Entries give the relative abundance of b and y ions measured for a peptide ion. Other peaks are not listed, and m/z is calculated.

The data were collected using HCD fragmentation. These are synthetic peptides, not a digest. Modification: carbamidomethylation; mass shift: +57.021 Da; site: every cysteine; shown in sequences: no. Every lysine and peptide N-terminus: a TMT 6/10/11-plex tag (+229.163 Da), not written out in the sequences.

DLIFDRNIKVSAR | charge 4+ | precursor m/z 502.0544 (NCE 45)
175.119 57 y1
246.156 8 y2
333.188 13 y3
345.197 94 b1
391.586 26 y8+++
395.261 17 y5++
429.928 2 y9+++
432.257 18 y4
451.803 10 y6++
458.281 100 b2
478.951 4 y10+++
495.285 10 b6++
508.824 29 y7++
516.646 5 y11+++
525.320 10 b9+++
552.306 9 b7++
554.340 14 y12+++
558.343 3 b10+++
571.365 55 b3
586.875 3 y8++
587.354 6 b11+++
608.848 5 b8++
611.033 11 b12+++
644.388 3 y9++
717.923 5 y10++
718.434 16 b4
774.465 3 y11++
833.461 21 b5

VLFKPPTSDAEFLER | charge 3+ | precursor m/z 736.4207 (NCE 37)
175.119 62 y1
304.162 4 y2
329.239 59 b1
417.246 4 y3
442.323 44 b2
473.828 100 b4++
522.354 8 b5++
564.314 28 y4
582.780 4 y10++
589.391 30 b3
621.405 10 b7++
631.307 20 y11++
664.921 5 b8++
693.357 3 y5
722.434 61 b9++
757.953 17 b10++
764.394 66 y6
809.936 20 y12++
822.474 71 b11++
879.421 6 y7
883.470 17 y13++
896.008 28 b12++
940.012 37 y14++
946.649 12 b4
952.550 8 b13++
966.453 12 y8
1017.072 15 b14++
1067.500 7 y9
1164.553 22 y10
1261.606 97 y11
1618.864 1 y12

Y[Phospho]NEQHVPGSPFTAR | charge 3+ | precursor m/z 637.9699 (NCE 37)
175.119 9 y1
246.156 1 y2
296.166 1 y5++
347.204 1 y3
416.719 5 y8++
473.200 3 b1
491.205 45 b5++
540.739 4 b6++
587.243 6 b2
591.325 7 y5
678.357 3 y6
716.285 14 b3
735.378 7 y7
832.431 100 y8
844.344 53 b4
931.500 6 y9
981.403 5 b5
1080.471 1 b6

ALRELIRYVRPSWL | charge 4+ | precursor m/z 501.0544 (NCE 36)
285.700 17 b3++
301.207 11 b1
329.687 32 y5++
350.221 10 b4++
361.240 53 b7+++
406.763 19 b5++
414.291 12 b2
415.594 16 b8+++
448.617 16 b9+++
463.305 11 b6++
541.356 6 b7++
595.346 9 y9++
651.888 20 y10++
658.367 100 y5
716.409 19 y11++
757.436 13 y6
842.515 6 b12++
920.499 10 y7